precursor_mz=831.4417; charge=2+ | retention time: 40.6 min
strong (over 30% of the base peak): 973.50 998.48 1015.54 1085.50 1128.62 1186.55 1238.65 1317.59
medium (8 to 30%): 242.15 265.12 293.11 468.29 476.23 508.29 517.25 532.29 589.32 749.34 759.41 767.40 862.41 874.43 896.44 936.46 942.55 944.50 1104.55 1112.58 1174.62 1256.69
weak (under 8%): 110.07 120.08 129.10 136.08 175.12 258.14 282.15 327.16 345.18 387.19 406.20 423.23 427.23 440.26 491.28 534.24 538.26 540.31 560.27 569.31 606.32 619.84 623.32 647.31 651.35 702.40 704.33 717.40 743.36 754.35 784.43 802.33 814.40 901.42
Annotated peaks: y4 (476.23) | y5 +L (589.32) | y6 +I (702.40) | y8 +NQ (944.50) | y9 +A (1015.54) | y10 +L (1128.62) | b2 +YE (293.11) | b3 +I (406.20) | y1-H2O (129.10) | y2-H2O (258.14) | y3-H2O (387.19) | y11-H2O 2+ (619.84) | a2 (265.12) | int(QLAN) (427.23) | Imm-Y (136.08)
ID: YEIQLANQILAEEK
P(correct): 99%
Lower-ranked matches: -
Elemental formula: C74H120N18O25 | Mass error: +1.0 ppm | Intensity explained: 26% | Backbone bonds with an ion: 8 of 13 | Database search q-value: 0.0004 | Source protein: Adenosine kinase (PPAR00522_LOCUS11291, A0A7S0YGI6) | Location: 33-46 | Measured neutral mass: 1660.869 Da

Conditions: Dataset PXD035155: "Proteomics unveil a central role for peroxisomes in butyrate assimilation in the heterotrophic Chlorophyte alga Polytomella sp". The specimen is from Polytomella sp. SAG 198.80. Conditions of this sample: strain: SAG 198.80; material: cells; medium: HBP medium with butyrate (1 gC/L); time: exponential growth phase. The protease used was trypsin. Instrument | Q Exactive HF.